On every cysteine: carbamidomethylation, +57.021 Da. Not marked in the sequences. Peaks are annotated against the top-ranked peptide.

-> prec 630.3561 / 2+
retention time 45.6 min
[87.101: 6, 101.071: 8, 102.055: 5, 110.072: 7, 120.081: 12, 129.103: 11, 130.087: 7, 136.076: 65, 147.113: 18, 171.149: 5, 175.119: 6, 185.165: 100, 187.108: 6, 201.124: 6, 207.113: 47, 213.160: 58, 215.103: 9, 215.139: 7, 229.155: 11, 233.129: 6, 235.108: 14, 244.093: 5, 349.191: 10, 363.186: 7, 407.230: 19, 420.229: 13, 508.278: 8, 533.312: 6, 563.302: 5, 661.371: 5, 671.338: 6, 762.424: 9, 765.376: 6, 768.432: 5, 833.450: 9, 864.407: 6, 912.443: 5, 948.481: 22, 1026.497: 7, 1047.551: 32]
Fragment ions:
147.113 → y1 +K
349.191 → y3 +AM
420.229 → y4 +A
533.312 → y5 +L
661.371 → y6 +Q
762.424 → y7 +T
833.450 → y8 +A
948.481 → y9 +D
1047.551 → y10 +V
213.160 → b2 +IV
129.103 → y1-18
130.087 → y1-17
185.165 → a2
187.108 → VD-28 internal
215.103 → VD internal
101.071 → immonium Q
Candidate: IVVDATQLAAMK (prob. 0.99)
Modifications: none
Elemental formula: C55H98N14O17S
Precursor error: +1.7 ppm
Intensity explained: 54%
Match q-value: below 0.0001
Order taken from the database: I1-V2, A10-M11

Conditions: The proteins had been digested by trypsin. The data were collected using HCD fragmentation.